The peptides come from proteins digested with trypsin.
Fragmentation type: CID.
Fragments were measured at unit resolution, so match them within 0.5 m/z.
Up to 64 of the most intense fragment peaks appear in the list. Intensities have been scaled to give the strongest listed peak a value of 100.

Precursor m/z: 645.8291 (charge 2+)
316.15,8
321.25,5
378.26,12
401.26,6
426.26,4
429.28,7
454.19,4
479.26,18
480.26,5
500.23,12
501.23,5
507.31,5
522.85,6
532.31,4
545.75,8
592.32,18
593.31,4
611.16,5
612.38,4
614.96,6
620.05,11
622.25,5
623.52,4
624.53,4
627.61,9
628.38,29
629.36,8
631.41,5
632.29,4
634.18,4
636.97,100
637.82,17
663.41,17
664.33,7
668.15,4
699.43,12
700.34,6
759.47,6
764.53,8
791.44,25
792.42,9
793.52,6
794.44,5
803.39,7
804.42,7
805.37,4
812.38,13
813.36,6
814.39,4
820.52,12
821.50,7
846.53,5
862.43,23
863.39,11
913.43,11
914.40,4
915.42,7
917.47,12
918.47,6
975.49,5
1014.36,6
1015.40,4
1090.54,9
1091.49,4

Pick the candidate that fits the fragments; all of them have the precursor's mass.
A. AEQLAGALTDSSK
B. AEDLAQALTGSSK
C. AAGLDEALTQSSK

(B)
Looking at matched b and y ions, we get 3 for A, 17 for B and 5 for C.

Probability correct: 99%
Peak identities: 316.15 b3 | 321.25 y3 | 378.26 y4 | 401.26 a4 | 429.28 b4 | 479.26 y5 | 480.26 y5 iso1 | 500.23 b5 | 501.23 b5 iso1 | 592.32 y6 | 593.31 y6 iso1 | 628.38 b6 | 629.36 b6 iso1 | 636.97 parent-H2O 2+ | 663.41 y7 | 664.33 y7 iso1 | 699.43 b7 | 700.34 b7 iso1 | 791.44 y8 | 792.42 y8 iso1 | 812.38 b8 | 813.36 b8 iso1 | 862.43 y9 | 863.39 y9 iso1 | 913.43 b9 | 914.40 b9 iso1 | 975.49 y10 | 1090.54 y11 | 1091.49 y11 iso1